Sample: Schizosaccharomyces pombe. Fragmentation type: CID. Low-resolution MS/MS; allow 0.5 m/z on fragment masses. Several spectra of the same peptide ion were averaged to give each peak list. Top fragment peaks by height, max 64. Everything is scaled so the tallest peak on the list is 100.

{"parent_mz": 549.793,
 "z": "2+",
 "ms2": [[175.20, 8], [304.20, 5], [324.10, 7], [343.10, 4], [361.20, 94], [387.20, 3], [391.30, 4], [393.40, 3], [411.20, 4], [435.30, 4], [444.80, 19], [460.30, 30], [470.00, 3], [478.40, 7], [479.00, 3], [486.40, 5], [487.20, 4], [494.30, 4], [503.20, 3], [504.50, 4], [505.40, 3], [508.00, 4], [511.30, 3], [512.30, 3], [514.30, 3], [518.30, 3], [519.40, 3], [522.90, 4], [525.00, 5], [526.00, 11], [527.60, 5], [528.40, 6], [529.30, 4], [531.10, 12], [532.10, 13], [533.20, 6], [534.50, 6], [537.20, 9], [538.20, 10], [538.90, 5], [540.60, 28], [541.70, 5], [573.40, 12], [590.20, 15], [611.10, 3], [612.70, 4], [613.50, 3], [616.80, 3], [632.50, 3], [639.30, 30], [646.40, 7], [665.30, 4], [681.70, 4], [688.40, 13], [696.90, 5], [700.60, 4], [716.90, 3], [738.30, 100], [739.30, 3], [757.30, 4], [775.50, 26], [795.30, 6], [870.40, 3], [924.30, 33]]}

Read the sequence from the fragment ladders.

The uncharged mass of the precursor at m/z 549.793 (2+) is 1097.571 Da.

Take water plus a proton (19.018) as the start and read the y series from the C-terminus:
y1 175.20: +156.18 = R
y2 304.20: +129.00 = E
y3 361.20: +57.00 = G
y4 460.30: +99.10 = V
y5 573.40: +113.10 = L/I
y6 688.40: +115.00 = D
y7 775.50: +87.10 = S
Remaining mass between the last y ion and MH+: 323.08 = possibly H + W

b series, read from the N-terminus, beginning at a proton (1.007):
b ion 324.10: +323.09 = possibly H + W
b ion 411.20: +87.10 = S
b ion 526.00: +114.80 = D
b ion 639.30: +113.30 = L/I
b ion 738.30: +99.00 = V
b ion 795.30: +57.00 = G
b ion 924.30: +129.00 = E
From the end of the b ladder to the whole peptide (MH+, less water): 156.27 = R

Combined: [gap 323.09]SDLVGER. These steps give only the mass of each gap. Any L could be I.

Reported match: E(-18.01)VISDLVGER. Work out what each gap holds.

323.09 = E(-18.01)VI (calculated 323.185)
The whole peptide comes to 1097.572 Da, against 1097.571 measured.

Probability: 0.99
Assigned peaks: 738.30 (b7), 361.20 (y3), 924.30 (b9), 460.30 (y4), 639.30 (b6), 540.60 (precursor-H2O++), 775.50 (y7), 444.80 (y8++), 688.40 (y6), 573.40 (y5), 526.00 (b5), 175.20 (y1), 324.10 (b3), 795.30 (b8), 304.20 (y2), 411.20 (b4), 757.30 (y7-H2O), 739.30 (b7 isotope), 870.40 (y8-H2O)